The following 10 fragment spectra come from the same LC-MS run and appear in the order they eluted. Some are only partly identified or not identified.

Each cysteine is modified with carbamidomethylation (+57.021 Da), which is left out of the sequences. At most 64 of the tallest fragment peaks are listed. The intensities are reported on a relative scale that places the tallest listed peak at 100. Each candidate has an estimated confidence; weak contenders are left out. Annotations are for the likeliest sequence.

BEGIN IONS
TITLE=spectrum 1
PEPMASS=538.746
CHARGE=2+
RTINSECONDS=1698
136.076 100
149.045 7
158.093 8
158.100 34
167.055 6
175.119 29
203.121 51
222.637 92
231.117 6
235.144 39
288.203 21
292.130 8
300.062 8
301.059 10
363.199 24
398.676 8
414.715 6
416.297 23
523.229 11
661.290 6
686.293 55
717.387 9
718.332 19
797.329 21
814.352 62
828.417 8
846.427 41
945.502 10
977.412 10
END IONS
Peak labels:
y1 +R 175.119
y3 +ST 363.199
y4 +C 523.229
y5 +Y 686.293
y6 +Q 814.352
y7 +Y 977.412
y1-NH3 158.093
y6-NH3 797.329
y6-H2O++ 398.676
a2 235.144
int. YQ 292.130
Imm-Y 136.076
Assignment: VYQYCSTR
Conf.: almost certain
Other possibilities: none in contention
Chemical formula: C46H69N13O15S
Theoretical neutral mass: 1075.4757 Da
Share of listed intensity explained: 51%
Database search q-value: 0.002
Apparently also in the isolation window: MVEEGDLRK [z=2] - b2 231.117, y3 416.297, y6 717.387, y7 846.427, y8 945.502

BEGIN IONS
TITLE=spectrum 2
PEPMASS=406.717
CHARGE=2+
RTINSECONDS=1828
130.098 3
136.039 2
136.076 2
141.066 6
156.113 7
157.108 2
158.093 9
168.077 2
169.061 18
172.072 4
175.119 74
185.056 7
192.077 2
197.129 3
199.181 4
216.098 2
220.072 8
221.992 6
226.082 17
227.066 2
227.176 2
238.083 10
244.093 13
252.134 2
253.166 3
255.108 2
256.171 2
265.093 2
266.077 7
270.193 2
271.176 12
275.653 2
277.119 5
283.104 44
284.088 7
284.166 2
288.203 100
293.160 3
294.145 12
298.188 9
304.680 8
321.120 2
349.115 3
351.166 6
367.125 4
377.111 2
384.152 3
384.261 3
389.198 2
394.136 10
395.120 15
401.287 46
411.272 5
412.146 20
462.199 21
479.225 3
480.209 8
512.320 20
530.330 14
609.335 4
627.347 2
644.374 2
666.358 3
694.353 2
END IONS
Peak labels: none
Assignment: no peptide assigned

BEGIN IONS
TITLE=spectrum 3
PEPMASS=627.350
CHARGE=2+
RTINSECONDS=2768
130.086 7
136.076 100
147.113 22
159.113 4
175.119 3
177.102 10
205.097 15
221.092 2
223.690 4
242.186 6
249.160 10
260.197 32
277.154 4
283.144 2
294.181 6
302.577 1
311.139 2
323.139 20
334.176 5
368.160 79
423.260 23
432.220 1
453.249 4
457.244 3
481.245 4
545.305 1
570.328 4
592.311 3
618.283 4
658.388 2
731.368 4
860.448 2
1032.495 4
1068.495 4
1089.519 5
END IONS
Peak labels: none
Assignment: not identified
Seems to contain ions of: YGGDSDLQLER [z=2] - y1 175.119, b2 221.092, y4 545.305, y5 658.388, y7 860.448, y9 1032.495, y10 1089.519

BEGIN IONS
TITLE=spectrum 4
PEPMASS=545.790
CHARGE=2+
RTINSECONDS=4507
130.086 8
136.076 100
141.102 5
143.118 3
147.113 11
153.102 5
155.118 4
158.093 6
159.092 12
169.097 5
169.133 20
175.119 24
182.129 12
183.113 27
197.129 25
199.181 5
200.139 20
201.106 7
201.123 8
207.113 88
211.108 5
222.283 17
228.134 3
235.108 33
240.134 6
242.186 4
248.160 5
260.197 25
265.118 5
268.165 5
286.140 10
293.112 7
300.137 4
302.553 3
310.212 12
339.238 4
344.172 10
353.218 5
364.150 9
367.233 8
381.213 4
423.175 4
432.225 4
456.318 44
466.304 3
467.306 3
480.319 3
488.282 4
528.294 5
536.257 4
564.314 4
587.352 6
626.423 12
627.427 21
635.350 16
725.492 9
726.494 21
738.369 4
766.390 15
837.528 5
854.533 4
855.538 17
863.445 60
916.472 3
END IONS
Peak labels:
y1 +R 175.119
y4 +FLE 564.314
y5 +A 635.350
y6 +M 766.390
y7 +P 863.445
y7++ 432.225
b2 +QV 228.134
y1-NH3 158.093
b2-NH3 211.108
a2 200.139
Assignment: QVPMAFLER
Conf.: highly likely
Other possibilities: none in contention
Chemical formula: C49H79N13O13S
Theoretical neutral mass: 1089.5641 Da
Share of listed intensity explained: 19%
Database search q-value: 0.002
Apparently also in the isolation window: AYEVGLPVIK [z=2] - y1 147.113, b2 235.108, y2 260.197, b3 364.150, y4 456.318, y6 626.423, y7 725.492, y8 854.533

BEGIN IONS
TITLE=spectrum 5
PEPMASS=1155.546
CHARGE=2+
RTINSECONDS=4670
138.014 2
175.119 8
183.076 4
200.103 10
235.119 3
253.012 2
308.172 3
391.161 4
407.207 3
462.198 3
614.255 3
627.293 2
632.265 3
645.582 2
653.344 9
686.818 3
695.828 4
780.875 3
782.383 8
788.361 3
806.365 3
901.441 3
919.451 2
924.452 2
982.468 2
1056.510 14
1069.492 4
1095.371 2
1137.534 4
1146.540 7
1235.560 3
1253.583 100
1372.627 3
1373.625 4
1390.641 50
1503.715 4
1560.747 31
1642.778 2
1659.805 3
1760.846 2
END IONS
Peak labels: none
Assignment: not identified
Seems to contain ions of: AQFDSTVGIHPSSAEEFVTMR [z=2] - y1 175.119, b2 200.103, y3 407.207, b4 462.198, y5 653.344, y6 782.383, b8 806.365, b9 919.451, y8 982.468, b10 1056.510, y9 1069.492, y11 1253.583, y12 1390.641, y14 1560.747, y15 1659.805

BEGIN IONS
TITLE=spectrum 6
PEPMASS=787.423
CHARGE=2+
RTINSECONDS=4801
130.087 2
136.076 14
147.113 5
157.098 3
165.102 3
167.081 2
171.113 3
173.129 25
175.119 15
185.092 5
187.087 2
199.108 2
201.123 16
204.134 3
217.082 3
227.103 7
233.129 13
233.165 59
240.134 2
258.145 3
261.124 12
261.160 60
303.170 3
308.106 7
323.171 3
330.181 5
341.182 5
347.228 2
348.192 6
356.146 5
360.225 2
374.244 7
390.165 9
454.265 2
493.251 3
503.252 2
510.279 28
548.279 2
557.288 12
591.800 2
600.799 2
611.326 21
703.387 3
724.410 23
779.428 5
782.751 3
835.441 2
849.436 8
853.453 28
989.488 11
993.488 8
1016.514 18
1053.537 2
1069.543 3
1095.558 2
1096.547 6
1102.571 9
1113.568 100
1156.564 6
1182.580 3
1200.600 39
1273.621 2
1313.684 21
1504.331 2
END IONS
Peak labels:
y1 +K 147.113
y6 849.436
y9 +VDH 1200.600
y9++ 600.799
b2 +FL 261.160
b3 +L 374.244
b10 1313.684
y1-NH3 130.087
y9-H2O 1182.580
y9-H2O++ 591.800
a2 233.165
Assignment: FLLVDHHWHKNK
Conf.: less likely
Other possibilities: none in contention

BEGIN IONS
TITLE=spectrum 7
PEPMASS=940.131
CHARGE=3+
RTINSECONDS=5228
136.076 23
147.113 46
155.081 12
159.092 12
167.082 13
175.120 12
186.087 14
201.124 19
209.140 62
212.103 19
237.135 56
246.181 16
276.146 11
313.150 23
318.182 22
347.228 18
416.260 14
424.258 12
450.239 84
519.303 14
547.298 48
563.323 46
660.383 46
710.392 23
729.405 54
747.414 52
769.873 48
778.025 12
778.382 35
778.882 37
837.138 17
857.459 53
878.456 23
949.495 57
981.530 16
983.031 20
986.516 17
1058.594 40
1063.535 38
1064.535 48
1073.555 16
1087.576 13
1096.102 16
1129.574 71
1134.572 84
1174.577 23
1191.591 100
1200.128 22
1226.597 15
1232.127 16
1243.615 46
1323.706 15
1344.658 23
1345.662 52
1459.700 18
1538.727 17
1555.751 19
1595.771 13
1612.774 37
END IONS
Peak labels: none
Assignment: not identified

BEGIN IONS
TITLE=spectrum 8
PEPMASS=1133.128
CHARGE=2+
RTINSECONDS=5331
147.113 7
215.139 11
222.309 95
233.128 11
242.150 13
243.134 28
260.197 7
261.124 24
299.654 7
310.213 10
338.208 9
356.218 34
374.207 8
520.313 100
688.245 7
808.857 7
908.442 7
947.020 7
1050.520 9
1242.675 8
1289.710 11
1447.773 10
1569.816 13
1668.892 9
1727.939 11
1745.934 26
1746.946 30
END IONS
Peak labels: none
Assignment: no reliable match

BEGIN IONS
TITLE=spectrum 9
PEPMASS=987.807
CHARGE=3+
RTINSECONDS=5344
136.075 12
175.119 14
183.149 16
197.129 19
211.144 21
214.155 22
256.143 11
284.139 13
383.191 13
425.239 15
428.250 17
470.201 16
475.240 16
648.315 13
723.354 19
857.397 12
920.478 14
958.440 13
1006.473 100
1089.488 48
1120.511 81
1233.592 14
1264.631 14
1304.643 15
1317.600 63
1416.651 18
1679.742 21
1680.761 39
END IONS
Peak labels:
y1 +R 175.119
y3 +HY 475.240
y5 +TF 723.354
y8 +PGE 1006.473
y9 +N 1120.511
y10 +I 1233.592
y11 +A 1304.643
y14 +SQC 1679.742
b4-NH3 383.191
b13-H2O 1264.631
a2 214.155
int. PW-CO 256.143
int. PW 284.139
int. PWAD 470.201
Imm-Y 136.075
Assignment: QLGTPWADGTAAISQCAINPGETFHYR
Conf.: highly likely
Other possibilities: none in contention
Chemical formula: C130H193N37O41S
Theoretical neutral mass: 2960.3875 Da
Share of listed intensity explained: 55%
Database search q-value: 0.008
Apparently also in the isolation window: EGYPLVDIMTGENEPSPK [z=2] - y4 428.250, y8 857.397, y9 958.440, y10 1089.488, y12 1317.600

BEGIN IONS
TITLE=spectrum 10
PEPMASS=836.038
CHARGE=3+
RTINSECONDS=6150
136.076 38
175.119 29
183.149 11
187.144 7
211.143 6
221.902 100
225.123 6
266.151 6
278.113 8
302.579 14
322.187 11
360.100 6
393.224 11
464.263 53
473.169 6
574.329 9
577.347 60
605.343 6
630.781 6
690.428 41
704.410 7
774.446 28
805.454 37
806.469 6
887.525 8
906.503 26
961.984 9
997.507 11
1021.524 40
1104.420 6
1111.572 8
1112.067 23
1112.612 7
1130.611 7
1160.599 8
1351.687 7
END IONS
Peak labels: none
Assignment: unidentified

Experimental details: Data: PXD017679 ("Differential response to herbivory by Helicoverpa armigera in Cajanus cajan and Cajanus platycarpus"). The sample comes from Cajanus cajan. Leaf proteomes of pod borer susceptible Cajanus cajan and resistant wild relative Cajanus platycarpus are compared after Helicoverpa armigera herbivory. The design likely includes control and herbivore-fed leaves at time points such as 96 h. Experimental condition: material: leaf. The proteins were cleaved with trypsin. Spectra from Q Exactive HF.